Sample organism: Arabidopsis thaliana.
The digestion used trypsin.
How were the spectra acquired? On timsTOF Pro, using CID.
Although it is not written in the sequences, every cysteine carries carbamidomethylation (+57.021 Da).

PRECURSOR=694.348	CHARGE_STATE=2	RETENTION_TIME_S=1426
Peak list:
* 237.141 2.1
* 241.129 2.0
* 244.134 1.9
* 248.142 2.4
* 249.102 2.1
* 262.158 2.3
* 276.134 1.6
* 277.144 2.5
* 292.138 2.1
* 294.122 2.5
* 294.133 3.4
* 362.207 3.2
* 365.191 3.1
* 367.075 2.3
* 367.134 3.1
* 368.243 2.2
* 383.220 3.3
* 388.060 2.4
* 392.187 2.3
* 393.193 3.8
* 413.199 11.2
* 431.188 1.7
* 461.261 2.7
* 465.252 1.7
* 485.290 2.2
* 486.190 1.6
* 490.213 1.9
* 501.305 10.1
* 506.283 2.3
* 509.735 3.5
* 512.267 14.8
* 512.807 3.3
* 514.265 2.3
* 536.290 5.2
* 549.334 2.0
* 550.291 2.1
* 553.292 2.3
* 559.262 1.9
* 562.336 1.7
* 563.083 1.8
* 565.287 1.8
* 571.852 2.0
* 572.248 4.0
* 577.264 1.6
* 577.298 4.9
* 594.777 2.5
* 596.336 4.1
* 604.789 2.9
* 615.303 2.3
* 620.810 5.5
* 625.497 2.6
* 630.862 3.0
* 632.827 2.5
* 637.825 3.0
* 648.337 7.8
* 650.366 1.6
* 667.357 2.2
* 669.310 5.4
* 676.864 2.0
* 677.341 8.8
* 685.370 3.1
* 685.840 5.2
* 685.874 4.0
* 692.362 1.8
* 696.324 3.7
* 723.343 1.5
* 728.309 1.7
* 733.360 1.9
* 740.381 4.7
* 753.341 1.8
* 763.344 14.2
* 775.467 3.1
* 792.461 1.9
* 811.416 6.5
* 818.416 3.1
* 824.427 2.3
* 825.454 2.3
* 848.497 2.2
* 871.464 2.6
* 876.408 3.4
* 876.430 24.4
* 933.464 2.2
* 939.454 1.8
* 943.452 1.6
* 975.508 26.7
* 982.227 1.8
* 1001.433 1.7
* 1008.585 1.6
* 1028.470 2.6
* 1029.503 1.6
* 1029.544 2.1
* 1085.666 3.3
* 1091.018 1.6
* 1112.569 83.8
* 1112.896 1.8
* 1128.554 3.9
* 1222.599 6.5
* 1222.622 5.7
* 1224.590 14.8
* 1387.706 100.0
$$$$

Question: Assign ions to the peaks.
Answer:
ion	m/z
y7	763.344
y8	876.430
y9	975.508
y10	1112.569
y11²⁺	620.810
b2	276.134
b3	413.199
b4	512.267
b6	740.381
b7	811.416
b9	1028.470
y2-NH3	244.134
y11-H2O	1222.599
b6-NH3	723.343
a2	248.142
prec-NH3²⁺	685.840
int(HVLD)	465.252

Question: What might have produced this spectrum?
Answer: FQHVLDACGVNK
ID confidence: confident, 99%
Other contenders: none found

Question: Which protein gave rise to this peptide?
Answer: GTP-binding protein OBGC, chloroplastic (OBGL, Q8L7L0), residues 621 to 632 (shared; other genes: 1).

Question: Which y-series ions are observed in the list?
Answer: y7, y8, y9, y10 and y11.

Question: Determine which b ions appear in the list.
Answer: b2, b3, b4, b6, b7 and b9.